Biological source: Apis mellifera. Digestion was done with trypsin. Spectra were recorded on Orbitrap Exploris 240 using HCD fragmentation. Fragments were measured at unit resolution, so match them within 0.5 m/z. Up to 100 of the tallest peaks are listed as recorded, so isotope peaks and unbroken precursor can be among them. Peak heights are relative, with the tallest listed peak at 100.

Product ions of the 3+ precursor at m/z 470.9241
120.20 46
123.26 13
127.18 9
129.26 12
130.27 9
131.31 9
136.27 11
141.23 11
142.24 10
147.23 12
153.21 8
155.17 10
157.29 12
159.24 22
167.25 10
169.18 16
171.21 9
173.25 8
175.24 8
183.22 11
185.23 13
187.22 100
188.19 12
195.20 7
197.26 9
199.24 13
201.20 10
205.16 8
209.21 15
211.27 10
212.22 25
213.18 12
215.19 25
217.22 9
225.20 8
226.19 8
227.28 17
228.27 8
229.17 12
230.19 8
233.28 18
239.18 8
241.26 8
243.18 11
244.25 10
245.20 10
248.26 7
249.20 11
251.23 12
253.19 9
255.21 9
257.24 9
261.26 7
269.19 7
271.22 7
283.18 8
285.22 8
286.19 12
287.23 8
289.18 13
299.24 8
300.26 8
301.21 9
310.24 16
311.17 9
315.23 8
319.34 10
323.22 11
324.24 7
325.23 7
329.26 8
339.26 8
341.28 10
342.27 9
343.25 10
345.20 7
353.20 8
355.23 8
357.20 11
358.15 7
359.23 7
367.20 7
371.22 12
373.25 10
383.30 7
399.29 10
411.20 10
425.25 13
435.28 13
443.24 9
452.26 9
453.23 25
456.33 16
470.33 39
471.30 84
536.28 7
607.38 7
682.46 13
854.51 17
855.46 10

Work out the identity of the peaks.
147.23 y1, 187.22 a2, 215.19 b2, 248.26 y2, 286.19 b3, 319.34 y3, 345.20 a4, 355.23 b4-H2O, 373.25 b4, 399.29 y7^2+, 456.33 y4, 682.46 y6, 854.51 y8, 855.46 y8 13C

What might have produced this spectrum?
DVASALGDLIHATK (near certain, 99%)

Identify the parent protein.
Talin-1 isoform X5 (LOC551272, A0A7M7MTG3), residues 2109 to 2122.

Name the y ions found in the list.
y1, y2, y3, y4, y6, y7 and y8.

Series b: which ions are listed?
b2, b3 and b4.